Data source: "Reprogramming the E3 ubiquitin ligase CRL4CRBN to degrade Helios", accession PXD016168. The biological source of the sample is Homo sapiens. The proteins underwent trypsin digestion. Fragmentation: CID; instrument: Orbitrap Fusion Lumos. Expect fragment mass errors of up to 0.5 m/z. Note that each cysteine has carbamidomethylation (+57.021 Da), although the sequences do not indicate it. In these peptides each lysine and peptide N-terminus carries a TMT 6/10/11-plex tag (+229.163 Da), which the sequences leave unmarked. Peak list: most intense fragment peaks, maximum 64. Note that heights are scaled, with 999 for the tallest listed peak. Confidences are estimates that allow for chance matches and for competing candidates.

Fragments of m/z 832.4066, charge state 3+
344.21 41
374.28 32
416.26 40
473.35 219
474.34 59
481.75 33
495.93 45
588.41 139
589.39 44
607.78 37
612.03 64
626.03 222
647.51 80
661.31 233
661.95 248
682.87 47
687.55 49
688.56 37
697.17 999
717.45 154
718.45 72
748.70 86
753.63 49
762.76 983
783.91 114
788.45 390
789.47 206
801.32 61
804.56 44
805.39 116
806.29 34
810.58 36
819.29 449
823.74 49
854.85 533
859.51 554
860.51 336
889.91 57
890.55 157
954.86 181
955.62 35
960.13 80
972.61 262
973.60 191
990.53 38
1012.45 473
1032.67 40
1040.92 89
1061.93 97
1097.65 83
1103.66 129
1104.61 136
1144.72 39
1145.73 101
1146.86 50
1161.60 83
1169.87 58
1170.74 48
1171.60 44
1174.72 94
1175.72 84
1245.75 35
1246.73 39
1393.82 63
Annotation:
344.21	b4^2
374.28	y3
416.26	b2
473.35	y4
474.34	y4 M+1
495.93	b7^2
588.41	y5
589.39	y5 M+1
626.03	b9^2
661.31	b10^2
687.55	b4
697.17	b11^2
717.45	y6
718.45	y6 M+1
762.76	b12^2
788.45	y7
789.47	y7 M+1
819.29	b13^2
854.85	b14^2
859.51	y8
860.51	y8 M+1
954.86	b16^2
972.61	y9
973.60	y9 M+1
990.53	b7
1012.45	b17^2
1040.92	y19^2
1061.93	b18^2
1103.66	y10
1174.72	y11
1175.72	y11 M+1
1245.75	y12
Ranked matches:
* ADRDESSPYAAMLAAQ[Deamidated]DVAQR - 98%
Mods: deamidation on Q16
Chemical formula: C101[13C]4H168N29[15N]O38S
Calculated mass: 2494.1961 Da
Error: +0.7 ppm
Matched intensity: 77%
Protein: Small ribosomal subunit protein uS11 (RPS14, P62263)
Organism: Homo sapiens